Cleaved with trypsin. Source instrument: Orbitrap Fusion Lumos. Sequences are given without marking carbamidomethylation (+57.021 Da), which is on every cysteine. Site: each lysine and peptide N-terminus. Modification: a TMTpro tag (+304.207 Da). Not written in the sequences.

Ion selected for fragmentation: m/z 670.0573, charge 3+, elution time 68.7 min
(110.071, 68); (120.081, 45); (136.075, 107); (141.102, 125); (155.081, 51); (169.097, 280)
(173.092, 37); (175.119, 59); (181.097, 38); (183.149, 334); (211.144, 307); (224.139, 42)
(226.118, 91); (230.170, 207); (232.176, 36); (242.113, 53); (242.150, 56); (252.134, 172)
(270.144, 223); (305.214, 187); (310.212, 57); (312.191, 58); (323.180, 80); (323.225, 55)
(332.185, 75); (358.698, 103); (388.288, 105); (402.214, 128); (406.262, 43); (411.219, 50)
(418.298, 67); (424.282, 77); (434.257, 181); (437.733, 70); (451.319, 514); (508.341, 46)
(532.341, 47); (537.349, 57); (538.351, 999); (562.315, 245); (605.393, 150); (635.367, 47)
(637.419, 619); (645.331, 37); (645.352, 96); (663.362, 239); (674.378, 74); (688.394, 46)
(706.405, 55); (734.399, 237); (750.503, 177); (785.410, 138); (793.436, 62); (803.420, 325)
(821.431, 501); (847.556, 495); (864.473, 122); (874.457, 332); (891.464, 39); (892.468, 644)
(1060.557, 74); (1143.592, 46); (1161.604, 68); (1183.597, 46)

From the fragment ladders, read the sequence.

The precursor appears at m/z 670.0573 with charge 3+; its neutral mass is 2007.150 Da.

From the C-terminus, the y series, with water plus one proton (19.018) as its origin:
y1 451.319: +432.301 = K(+304.21)
y2 538.351: +87.032 = S
y3 637.419: +99.068 = V
y4 750.503: +113.084 = L/I
y5 847.556: +97.053 = P
From the last y ion to the whole peptide (MH+): 1160.60 = an unread stretch

Starting from a proton (1.007), the b series reads from the N-terminus:
b1 434.257: +433.250 = E with the terminal +304.21
b2 562.315: +128.058 = Q
b3 663.362: +101.047 = T
b4 734.399: +71.037 = A
b5 821.431: +87.032 = S
b6 892.468: +71.037 = A
b8 1060.557: +168.089 = possibly A + P
b9 1161.604: +101.047 = T

Reading, N- to C-terminus: EQTASA<168.089>TPLVSK (unresolved stretches are given as masses). Each L may be isoleucine.

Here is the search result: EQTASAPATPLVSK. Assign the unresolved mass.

168.089 = PA (calculated 168.090)
The peptide's calculated mass is 2007.150 Da.

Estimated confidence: 99%
Interpreted peaks:
* 451.32 = y1
* 538.35 = y2
* 637.42 = y3
* 750.50 = y4
* 847.56 = y5
* 424.28 = y5++
* 434.26 = b1
* 562.32 = b2
* 663.36 = b3
* 734.40 = b4
* 821.43 = b5
* 892.47 = b6
* 1060.56 = b8
* 1161.60 = b9
* 310.21 = y3-H2O++
* 645.35 = b3-H2O
* 803.42 = b5-H2O
* 874.46 = b6-H2O
* 1143.59 = b9-H2O
* 406.26 = a1
* 635.37 = a3
* 706.41 = a4
* 793.44 = a5
* 864.47 = a6
* 141.10 = internal-AP-CO
* 155.08 = internal-TA-H2O
* 169.10 = internal-AP
* 173.09 = internal-TA
* 183.15 = internal-PL-CO
* 211.14 = internal-PL
* 252.13 = internal-PAT-H2O
* 270.14 = internal-PAT
* 312.19 = internal-TPL
* 305.21 = cleaved tag